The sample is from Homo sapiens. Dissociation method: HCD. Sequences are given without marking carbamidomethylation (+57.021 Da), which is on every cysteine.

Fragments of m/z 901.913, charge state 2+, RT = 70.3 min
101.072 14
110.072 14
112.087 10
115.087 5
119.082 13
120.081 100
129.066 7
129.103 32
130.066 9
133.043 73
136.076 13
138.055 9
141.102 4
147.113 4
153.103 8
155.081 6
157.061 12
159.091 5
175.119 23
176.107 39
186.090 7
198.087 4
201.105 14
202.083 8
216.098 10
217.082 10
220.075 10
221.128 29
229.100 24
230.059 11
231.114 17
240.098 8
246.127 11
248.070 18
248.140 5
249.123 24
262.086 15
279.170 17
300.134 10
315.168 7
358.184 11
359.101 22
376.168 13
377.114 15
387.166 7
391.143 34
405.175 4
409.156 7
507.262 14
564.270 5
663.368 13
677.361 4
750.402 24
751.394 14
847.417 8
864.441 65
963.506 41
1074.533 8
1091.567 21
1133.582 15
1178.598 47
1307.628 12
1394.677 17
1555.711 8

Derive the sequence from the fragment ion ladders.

Precursor m/z 901.913 at 2+ works out to 1801.811 Da neutral mass.

y ladder (C-terminus first), start = water + proton (19.018):
y2 279.170: +260.152 = tentatively F + L/I, order unknown
y4 507.262: +228.092 = tentatively D + L/I, or E + V, or M + P, or N + N, order unknown
y5 663.368: +156.106 = R
y6 750.402: +87.034 = S
y7 864.441: +114.039 = N
y8 963.506: +99.065 = V
y9 1091.567: +128.061 = Q
y10 1178.598: +87.031 = S
y11 1307.628: +129.030 = E
y12 1394.677: +87.049 = S
Final y -> MH+: 408.14 = an unread stretch

b ladder, starting at 1.007 for a proton, read from the N-terminus:
b2 249.123: +248.116 = tentatively F + T, order unknown
b3 409.156: +160.033 = C(+57.02)

Combined: [gap 248.116]CSESQVNSR[gap 228.092][gap 260.152]. These steps give only the mass of each gap.

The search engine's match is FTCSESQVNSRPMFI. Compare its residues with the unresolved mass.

248.116: FT, 248.116 by calculation
228.092: PM, 228.093 by calculation
260.152: FI, 260.152 by calculation
Total: 1801.813 Da calculated, 1801.811 Da from the precursor.

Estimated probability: 0.99
Annotated peaks: 101.072 [immonium Q], 112.087 [immonium R-NH3], 120.081 [immonium F], 133.043 [immonium C(cam)], 198.087 [int SQ-H2O], 201.105 [int PM-CO], 202.083 [int NS], 216.098 [int SQ], 217.082 [int SE], 220.075 [int CS-CO], 221.128 [a2], 229.100 [int PM], 230.059 [int CS-H2O], 231.114 [b2-H2O], 248.070 [int CS], 249.123 [b2], 262.086 [int TC], 279.170 [y2], 315.168 [int SQV], 358.184 [int NSR], 359.101 [int CSE-H2O], 376.168 [int PMF], 377.114 [int CSE], 391.143 [b3-H2O], 409.156 [b3], 507.262 [y4], 663.368 [y5], 750.402 [y6], 847.417 [y7-NH3], 864.441 [y7], 963.506 [y8], 1074.533 [y9-NH3], 1091.567 [y9], 1178.598 [y10], 1307.628 [y11], 1394.677 [y12]